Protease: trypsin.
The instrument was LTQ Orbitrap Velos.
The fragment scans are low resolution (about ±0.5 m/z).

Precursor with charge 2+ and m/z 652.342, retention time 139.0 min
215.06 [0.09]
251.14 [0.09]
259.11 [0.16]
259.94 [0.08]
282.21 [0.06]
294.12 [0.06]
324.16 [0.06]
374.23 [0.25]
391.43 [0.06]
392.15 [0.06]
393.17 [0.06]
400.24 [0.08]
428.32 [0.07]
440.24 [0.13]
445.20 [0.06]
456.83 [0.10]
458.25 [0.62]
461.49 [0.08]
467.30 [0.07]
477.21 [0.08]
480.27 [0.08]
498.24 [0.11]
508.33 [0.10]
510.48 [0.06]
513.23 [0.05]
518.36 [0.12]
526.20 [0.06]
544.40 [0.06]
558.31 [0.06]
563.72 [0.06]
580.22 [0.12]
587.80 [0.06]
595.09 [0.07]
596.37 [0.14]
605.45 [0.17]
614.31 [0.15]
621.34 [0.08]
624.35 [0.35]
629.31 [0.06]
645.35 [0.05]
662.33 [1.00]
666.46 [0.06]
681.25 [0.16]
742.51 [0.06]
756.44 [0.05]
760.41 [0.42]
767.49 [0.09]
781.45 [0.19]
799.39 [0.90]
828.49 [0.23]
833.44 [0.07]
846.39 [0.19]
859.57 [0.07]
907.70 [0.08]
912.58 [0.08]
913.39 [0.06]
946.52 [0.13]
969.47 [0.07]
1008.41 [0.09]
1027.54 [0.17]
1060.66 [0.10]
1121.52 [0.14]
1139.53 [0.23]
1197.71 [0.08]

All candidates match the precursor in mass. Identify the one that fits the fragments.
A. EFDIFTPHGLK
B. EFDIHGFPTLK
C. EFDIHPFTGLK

Option: B; peptide: EFDIHGFPTLK. Ion matches (b and y): 8 for A, 12 for B and 9 for C.

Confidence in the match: confident
Identified fragments:
| m/z | ion |
|---|---|
| 259.11 | b2-H2O+ |
| 374.23 | b3-H2O+ |
| 392.15 | b3+ |
| 400.24 | y7++ |
| 440.24 | y4-H2O+ |
| 456.83 | y8++ |
| 458.25 | y4+ |
| 477.21 | a4+ |
| 587.80 | y10++ |
| 605.45 | y5+ |
| 614.31 | a5+ |
| 645.35 | y6-NH3+ |
| 662.33 | y6+ |
| 681.25 | b6-H2O+ |
| 781.45 | y7-H2O+ |
| 799.39 | y7+ |
| 846.39 | b7+ |
| 912.58 | y8+ |
| 913.39 | y8+ 13C |
| 1027.54 | y9+ |
| 1139.53 | b10-H2O+ |